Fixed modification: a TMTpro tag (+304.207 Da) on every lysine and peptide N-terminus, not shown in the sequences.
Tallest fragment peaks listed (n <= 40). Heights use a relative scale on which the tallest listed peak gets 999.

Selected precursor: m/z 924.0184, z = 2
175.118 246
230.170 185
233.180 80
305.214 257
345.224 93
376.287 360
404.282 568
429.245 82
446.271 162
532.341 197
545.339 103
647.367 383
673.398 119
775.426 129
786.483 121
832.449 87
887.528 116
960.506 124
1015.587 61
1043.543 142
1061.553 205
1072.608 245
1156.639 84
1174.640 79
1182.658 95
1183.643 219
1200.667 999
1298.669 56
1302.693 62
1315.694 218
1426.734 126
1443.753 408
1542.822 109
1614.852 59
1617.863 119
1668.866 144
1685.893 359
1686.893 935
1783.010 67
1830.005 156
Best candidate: VQDQGQTLQVTGLR
Estimated confidence: high
Competing matches: n/a
Modified residues: only the fixed ones; Molecular formula: C72[13C]7H136N22[15N]2O26; Monoisotopic mass: 1846.0233 Da; Precursor error: -0.6 ppm; Matched intensity: 73%; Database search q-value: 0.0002; Protein match: Aldehyde dehydrogenase family 16 member A1 (Aldh16a1, Q571I9); Measured neutral mass: 1846.022 Da; Stretches of unproven order: G12-L13
Assignments: y1 175.118, y3 345.224, y4 446.271, y5 545.339, y6 673.398, y7 786.483, y8 887.528, y9 1015.587, y10 1072.608, y11 1200.667, y12 1315.694, y13 1443.753, b1 404.282, b2 532.341, b3 647.367, b4 775.426, b5 832.449, b6 960.506, b7 1061.553, b8 1174.640, b9 1302.693, y4-NH3 429.245, y11-H2O 1182.658, y11-NH3 1183.643, y12-NH3 1298.669, y13-NH3 1426.734, b7-H2O 1043.543, a1 376.287, whole tag 305.214

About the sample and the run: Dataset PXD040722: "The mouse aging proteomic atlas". In terms of species, the sample is from Mus musculus. Sample conditions: strain: C57BL/6J; genotype: wild type; mixed in run: ages 6, 15, 24 and 30 months. Proteins were cut into peptides with trypsin. The experiment used Orbitrap Fusion Lumos as its mass spectrometer.